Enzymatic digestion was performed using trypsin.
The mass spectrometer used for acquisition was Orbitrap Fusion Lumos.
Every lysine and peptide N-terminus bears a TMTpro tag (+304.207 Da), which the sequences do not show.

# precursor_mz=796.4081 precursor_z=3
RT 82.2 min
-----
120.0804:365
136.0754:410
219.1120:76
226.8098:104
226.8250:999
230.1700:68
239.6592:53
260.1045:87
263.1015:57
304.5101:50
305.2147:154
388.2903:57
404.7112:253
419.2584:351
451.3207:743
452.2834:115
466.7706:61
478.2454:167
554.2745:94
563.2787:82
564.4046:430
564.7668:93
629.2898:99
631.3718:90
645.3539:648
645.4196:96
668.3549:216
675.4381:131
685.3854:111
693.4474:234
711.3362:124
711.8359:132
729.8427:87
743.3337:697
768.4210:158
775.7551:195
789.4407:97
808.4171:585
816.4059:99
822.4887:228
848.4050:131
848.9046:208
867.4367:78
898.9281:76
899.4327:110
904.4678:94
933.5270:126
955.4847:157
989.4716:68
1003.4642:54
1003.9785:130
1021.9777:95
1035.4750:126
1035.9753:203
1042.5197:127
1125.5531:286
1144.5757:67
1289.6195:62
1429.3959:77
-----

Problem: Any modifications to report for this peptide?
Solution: No reportable modification.

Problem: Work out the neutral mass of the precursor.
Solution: It is 2386.202 Da, since (m/z − 1.00728) × 3 gives that value.

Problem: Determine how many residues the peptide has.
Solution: A total of 14 residues.

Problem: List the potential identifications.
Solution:
1. NPEYFSTYMQEELK, 0.99

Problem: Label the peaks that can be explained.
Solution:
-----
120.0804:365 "imm F"
136.0754:410 "imm Y"
219.1120:76 "unknown"
226.8098:104 "unknown"
226.8250:999 "unknown"
230.1700:68 "unknown"
239.6592:53 "unknown"
260.1045:87 "int MQ"
263.1015:57 "unknown"
304.5101:50 "unknown"
305.2147:154 "tag ion"
388.2903:57 "unknown"
404.7112:253 "unknown"
419.2584:351 "b1"
451.3207:743 "y1"
452.2834:115 "unknown"
466.7706:61 "y5-H2O²⁺"
478.2454:167 "unknown"
554.2745:94 "unknown"
563.2787:82 "unknown"
564.4046:430 "y2"
564.7668:93 "unknown"
629.2898:99 "unknown"
631.3718:90 "unknown"
645.3539:648 "b3"
645.4196:96 "unknown"
668.3549:216 "unknown"
675.4381:131 "y3-H2O"
685.3854:111 "unknown"
693.4474:234 "y3"
711.3362:124 "unknown"
711.8359:132 "unknown"
729.8427:87 "unknown"
743.3337:697 "unknown"
768.4210:158 "unknown"
775.7551:195 "unknown"
789.4407:97 "unknown"
808.4171:585 "b4"
816.4059:99 "unknown"
822.4887:228 "y4"
848.4050:131 "unknown"
848.9046:208 "unknown"
867.4367:78 "unknown"
898.9281:76 "unknown"
899.4327:110 "unknown"
904.4678:94 "unknown"
933.5270:126 "y5-NH3"
955.4847:157 "b5"
989.4716:68 "unknown"
1003.4642:54 "unknown"
1003.9785:130 "unknown"
1021.9777:95 "unknown"
1035.4750:126 "unknown"
1035.9753:203 "unknown"
1042.5197:127 "b6"
1125.5531:286 "b7-H2O"
1144.5757:67 "unknown"
1289.6195:62 "unknown"
1429.3959:77 "unknown"
-----

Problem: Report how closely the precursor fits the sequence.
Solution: m/z calculated: 796.4077. Resulting error: +0.5 ppm.